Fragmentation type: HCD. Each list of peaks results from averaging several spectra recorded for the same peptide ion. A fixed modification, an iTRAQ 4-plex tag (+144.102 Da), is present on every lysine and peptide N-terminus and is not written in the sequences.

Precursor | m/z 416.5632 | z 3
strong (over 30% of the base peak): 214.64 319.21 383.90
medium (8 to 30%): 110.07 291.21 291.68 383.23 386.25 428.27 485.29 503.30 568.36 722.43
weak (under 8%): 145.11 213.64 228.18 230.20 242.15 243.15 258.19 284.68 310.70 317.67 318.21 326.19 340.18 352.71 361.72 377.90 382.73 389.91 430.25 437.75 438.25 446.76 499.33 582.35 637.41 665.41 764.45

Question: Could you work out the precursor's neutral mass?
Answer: In daltons, 1246.668, from (m/z − 1.00728) × 3.

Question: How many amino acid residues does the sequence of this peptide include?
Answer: A total of 8 residues.

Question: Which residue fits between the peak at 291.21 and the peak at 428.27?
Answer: The observed gap, 137.06, agrees with the residue mass of histidine (H), 137.06.

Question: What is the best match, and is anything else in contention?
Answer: LQLS[Phospho]PGHK
Match confidence: 0.99

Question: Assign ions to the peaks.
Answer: y1 at 291.21; y2 at 428.27; y2^2+ at 214.64; y3 at 485.29; y3^2+ at 243.15; y4 at 582.35; y4^2+ at 291.68; b1 at 258.19; b2 at 386.25; b3 at 499.33; y5-H3PO4^2+ at 326.19; y6-H3PO4 at 764.45; y6-H3PO4^2+ at 382.73; y7-H3PO4^2+ at 446.76; b4-H3PO4 at 568.36; b5-H3PO4 at 665.41; b6-H3PO4 at 722.43; b7-H3PO4^2+ at 430.25; a1 at 230.20; precursor-H3PO4^3+ at 383.90; int(QL) at 242.15; Imm-H at 110.07; tag ion at 145.11

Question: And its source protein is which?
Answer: Neutrophil cytosol factor 2 (Ncf2, O70145), residues 329 to 336.

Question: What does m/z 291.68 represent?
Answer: Peak m/z 291.68 -> y4^2+: the last 4 residues (PGHK), charge 2+.

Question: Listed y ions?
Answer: y1, y2, y3 and y4.